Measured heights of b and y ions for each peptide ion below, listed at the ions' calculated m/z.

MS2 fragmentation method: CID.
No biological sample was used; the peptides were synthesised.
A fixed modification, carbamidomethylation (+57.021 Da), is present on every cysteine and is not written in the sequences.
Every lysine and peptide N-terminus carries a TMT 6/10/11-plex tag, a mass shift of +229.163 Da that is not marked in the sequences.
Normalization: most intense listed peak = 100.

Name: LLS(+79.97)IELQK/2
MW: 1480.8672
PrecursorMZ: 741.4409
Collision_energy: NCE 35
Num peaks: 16
343.254 55 b1+
376.276 91 y1+
430.276 4 y5++
456.338 66 b2+
504.334 42 y2+
513.775 5 y6++
570.317 6 y7++
617.418 84 y3+
623.337 8 b3+
746.461 31 y4+
859.545 100 y5+
865.463 36 b5+
978.547 23 b6+
1026.543 33 y6+
1106.606 33 b7+
1139.627 11 y7+

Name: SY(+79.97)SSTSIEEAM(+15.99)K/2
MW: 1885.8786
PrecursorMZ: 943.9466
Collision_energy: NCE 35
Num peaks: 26
317.202 6 b1+
376.276 100 y1+
523.311 18 y2+
526.778 1 y7++
560.232 14 b2+
577.302 20 y8++
594.348 44 y3+
620.818 7 y9++
647.264 20 b3+
723.391 50 y4+
734.296 25 b4+
785.849 5 y11++
835.344 41 b5+
852.433 62 y5+
922.376 80 b6+
965.518 14 y6+
1035.460 18 b7+
1052.550 26 y7+
1153.597 17 y8+
1164.502 47 b8+
1240.629 8 y9+
1293.545 47 b9+
1327.661 8 y10+
1364.582 26 b10+
1511.617 14 b11+
1570.691 2 y11+

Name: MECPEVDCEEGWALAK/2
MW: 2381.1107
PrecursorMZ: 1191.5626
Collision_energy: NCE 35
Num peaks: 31
361.211 4 b1+
376.276 15 y1+
447.313 20 y2+
490.253 27 b2+
560.397 23 y3+
631.434 22 y4+
650.284 32 b3+
747.337 3 b4+
817.513 7 y5+
818.398 4 y12++
866.924 2 y13++
874.535 40 y6+
876.379 41 b5+
946.940 2 y14++
975.448 30 b6+
1003.577 22 y7+
1090.475 100 b7+
1132.620 9 y8+
1250.505 7 b8+
1292.651 73 y9+
1379.548 19 b9+
1407.678 33 y10+
1506.746 18 y11+
1508.590 31 b10+
1565.612 12 b11+
1635.789 4 y12+
1732.841 38 y13+
1751.691 14 b12+
1822.728 16 b13+
1892.872 12 y14+
1935.812 15 b14+

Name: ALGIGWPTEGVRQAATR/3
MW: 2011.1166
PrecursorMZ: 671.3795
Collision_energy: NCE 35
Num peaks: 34
273.653 8 y5++
276.167 1 y2+
301.207 22 b1+
347.204 3 y3+
351.704 1 y6++
401.238 1 y7++
414.291 22 b2+
418.241 7 y4+
429.749 100 y8++
471.313 25 b3+
494.270 4 y9++
544.794 1 y10++
546.299 18 y5+
584.397 49 b4+
593.320 16 y11++
641.418 73 b5+
686.360 15 y12++
702.401 3 y6+
714.871 16 y13++
733.919 7 b12++
771.413 8 y14++
797.949 3 b13++
799.924 51 y15++
801.469 3 y7+
827.498 56 b6+
833.467 12 b14++
856.466 32 y16++
858.490 5 y8+
868.986 10 b15++
919.510 52 b16++
1025.598 1 b8+
1154.641 14 b9+
1185.633 3 y11+
1211.662 1 b10+

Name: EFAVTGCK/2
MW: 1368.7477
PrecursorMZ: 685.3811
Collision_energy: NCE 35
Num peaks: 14
347.691 2 y4++
359.213 46 b1+
376.276 19 y1+
506.281 43 b2+
536.306 18 y2+
577.318 100 b3+
593.328 59 y3+
694.376 94 y4+
777.434 35 b5+
793.444 63 y5+
834.456 13 b6+
864.481 48 y6+
994.487 11 b7+
1011.549 80 y7+

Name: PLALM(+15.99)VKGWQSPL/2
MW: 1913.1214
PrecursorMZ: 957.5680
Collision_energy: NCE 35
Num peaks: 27
316.187 2 y3+
440.307 12 b2+
444.245 3 y4+
511.344 16 b3+
614.399 15 b7++
624.428 18 b4+
630.325 1 y5+
642.909 4 b8++
687.346 6 y6+
735.949 21 b9++
737.918 2 y11++
771.464 11 b5+
799.978 100 b10++
843.494 89 b11++
870.532 17 b6+
892.021 9 b12++
1044.604 19 y7+
1143.672 10 y8+
1227.790 22 b7+
1284.811 3 b8+
1290.708 9 y9+
1403.792 8 y10+
1470.891 7 b9+
1474.829 6 y11+
1587.913 1 y12+
1598.949 2 b10+
1685.981 7 b11+

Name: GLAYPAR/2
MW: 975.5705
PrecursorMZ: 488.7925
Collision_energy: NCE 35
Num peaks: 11
175.119 29 y1+
287.192 8 b1+
343.209 8 y3+
400.276 13 b2+
471.313 36 b3+
506.272 7 y4+
577.309 15 y5+
634.376 100 b4+
690.393 7 y6+
731.429 7 b5+
802.466 52 b6+